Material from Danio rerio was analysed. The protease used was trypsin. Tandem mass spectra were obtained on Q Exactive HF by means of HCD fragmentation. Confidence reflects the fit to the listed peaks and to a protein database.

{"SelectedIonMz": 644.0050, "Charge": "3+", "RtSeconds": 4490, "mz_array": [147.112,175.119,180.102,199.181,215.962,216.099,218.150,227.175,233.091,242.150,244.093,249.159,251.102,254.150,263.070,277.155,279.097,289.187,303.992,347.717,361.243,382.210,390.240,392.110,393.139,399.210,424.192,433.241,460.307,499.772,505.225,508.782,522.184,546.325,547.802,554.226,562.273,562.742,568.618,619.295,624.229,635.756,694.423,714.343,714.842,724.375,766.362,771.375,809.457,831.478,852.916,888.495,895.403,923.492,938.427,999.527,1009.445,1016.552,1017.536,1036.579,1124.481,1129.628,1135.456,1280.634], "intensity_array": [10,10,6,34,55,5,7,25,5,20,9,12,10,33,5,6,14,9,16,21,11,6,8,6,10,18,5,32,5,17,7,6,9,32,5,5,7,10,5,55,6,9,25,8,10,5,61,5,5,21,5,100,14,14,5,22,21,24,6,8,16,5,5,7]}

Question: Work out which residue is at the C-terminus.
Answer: Lysine (K)

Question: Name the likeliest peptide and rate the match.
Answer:
* ILYLM[Oxidation]DEINDPHVTIK | 0.99

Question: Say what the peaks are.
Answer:
ion	m/z
y1	147.112
a2	199.181
b2	227.175
y6++	347.717
y3	361.243
b3	390.240
y4	460.307
y6	694.423
y12++	714.343
y12++ iso1	714.842
y7	809.457
y8	923.492
y9	1036.579
y11	1280.634

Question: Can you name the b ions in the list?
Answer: b2 and b3.

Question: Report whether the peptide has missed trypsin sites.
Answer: None were missed.

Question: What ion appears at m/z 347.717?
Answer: The peak at m/z 347.717 is assigned to y6++, which represents the last 6 residues (PHVTIK), charge 2+.